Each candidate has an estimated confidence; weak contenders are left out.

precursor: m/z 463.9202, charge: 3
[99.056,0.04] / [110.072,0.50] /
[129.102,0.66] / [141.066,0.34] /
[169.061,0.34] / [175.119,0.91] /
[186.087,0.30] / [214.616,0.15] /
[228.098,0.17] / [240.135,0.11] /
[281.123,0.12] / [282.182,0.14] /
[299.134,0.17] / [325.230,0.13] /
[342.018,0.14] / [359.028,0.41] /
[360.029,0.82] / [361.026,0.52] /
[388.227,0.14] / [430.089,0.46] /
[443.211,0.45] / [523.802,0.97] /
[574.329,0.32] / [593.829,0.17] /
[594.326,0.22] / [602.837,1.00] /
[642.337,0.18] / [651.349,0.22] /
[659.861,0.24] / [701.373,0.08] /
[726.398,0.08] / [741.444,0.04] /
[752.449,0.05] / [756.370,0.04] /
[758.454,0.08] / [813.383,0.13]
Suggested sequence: ANGTSLAHGLHRR
Posterior probability: 0.99
Modifications: none | Monoisotopic mass: 1388.7385 Da | Bond coverage: 6 of 12 | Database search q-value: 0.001 | From protein: Partitioning defective 6 homolog gamma (Pard6g, Q9JK84) | Position in protein: 324-336 | Species: Mus musculus | Measured neutral mass: 1388.739 Da
Identified fragments:
602.837	y11(2+)
523.802	y9(2+)
175.119	y1
110.072	imm(H)
169.061	b2-NH3
574.329	y10(2+)
186.087	b2
659.861	y12(2+)
651.349	y12-NH3(2+)
594.326	y11-NH3(2+)
593.829	y11-H2O(2+)
388.227	y6(2+)

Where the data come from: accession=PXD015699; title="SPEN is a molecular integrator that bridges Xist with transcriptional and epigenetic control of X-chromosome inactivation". organism=Mus musculus. The sample: material: nuclear extract; extract: GFP-trap immunoprecipitate. Enzyme used for proteolysis: trypsin. Fragmentation by HCD; spectra measured on Q Exactive HF-X.